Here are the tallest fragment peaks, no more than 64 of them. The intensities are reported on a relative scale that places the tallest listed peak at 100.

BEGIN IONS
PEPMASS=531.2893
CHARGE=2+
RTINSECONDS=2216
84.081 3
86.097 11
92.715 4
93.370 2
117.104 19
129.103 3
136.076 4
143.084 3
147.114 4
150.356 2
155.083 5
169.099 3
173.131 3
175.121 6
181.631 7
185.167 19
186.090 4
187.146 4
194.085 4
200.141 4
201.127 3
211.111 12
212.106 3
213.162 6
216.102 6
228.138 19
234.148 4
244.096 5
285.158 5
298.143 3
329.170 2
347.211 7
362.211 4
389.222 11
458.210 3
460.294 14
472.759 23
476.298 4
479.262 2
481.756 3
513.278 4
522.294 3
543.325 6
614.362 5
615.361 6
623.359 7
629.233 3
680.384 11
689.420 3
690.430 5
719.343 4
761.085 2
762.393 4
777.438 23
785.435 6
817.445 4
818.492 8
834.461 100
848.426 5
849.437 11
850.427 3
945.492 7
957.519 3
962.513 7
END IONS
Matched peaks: 86.097 = imm L/I | 136.076 = imm Y | 155.083 = internal GP | 175.121 = y1 | 186.090 = internal QG | 200.141 = a2 | 211.111 = b2-NH3 | 212.106 = internal GPG | 228.138 = b2 | 285.158 = b3 | 347.211 = y3 | 389.222 = y7^2 | 460.294 = y4 | 472.759 = y9-H2O^2 | 481.756 = y9^2 | 522.294 = precursor-H2O^2 | 623.359 = y5 | 680.384 = y6 | 777.438 = y7 | 817.445 = y8-NH3 | 834.461 = y8 | 945.492 = y9-NH3 | 962.513 = y9
Candidate peptides:
- VQGPGYITAR - very high
Modifications: none
Mass error: -2.3 ppm
Organism: Arabidopsis thaliana

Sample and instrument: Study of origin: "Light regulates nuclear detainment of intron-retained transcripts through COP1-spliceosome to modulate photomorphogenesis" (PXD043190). Sample origin: Arabidopsis thaliana. Cleaved with trypsin. Acquisition details: instrument Orbitrap Fusion, fragmentation HCD.